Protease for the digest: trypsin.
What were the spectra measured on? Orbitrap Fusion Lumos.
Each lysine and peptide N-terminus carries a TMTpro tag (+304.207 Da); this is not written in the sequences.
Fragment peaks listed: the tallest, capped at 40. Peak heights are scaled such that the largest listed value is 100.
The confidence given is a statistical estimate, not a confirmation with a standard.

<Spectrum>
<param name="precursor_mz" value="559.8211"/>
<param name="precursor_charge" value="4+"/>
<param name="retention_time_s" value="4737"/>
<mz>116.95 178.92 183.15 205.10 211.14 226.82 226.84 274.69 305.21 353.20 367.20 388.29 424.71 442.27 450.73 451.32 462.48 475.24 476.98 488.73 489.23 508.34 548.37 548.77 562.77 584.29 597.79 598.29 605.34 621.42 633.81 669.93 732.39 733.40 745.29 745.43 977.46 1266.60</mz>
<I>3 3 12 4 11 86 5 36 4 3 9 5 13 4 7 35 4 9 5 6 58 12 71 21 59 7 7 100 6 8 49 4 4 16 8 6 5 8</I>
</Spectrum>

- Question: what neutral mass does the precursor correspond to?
  2235.255 Da. Working: subtract the proton mass 1.00728 from the m/z, then multiply by 4.

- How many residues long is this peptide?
  Peptide length = 14 residues.

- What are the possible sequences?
  HYQDEFAAIPLVPK
ID confidence: 99%

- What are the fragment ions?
  451.32 -> y1; 548.37 -> y2; 274.69 -> y2(2+); 442.27 -> b1; 605.34 -> b2; 733.40 -> b3; 367.20 -> b3(2+); 424.71 -> b4(2+); 977.46 -> b5; 489.23 -> b5(2+); 562.77 -> b6(2+); 598.29 -> b7(2+); 1266.60 -> b8; 633.81 -> b8(2+); 183.15 -> int IP-CO; 211.14 -> int IP; 305.21 -> intact tag

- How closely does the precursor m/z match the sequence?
  Against the calculated m/z of 559.8210, the error is +0.2 ppm.

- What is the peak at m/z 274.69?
  The ion y2(2+) gives the peak at m/z 274.69; it corresponds to the last 2 residues (PK), charge 2+.

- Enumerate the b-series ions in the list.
  b1, b2, b3, b4, b5, b6, b7 and b8.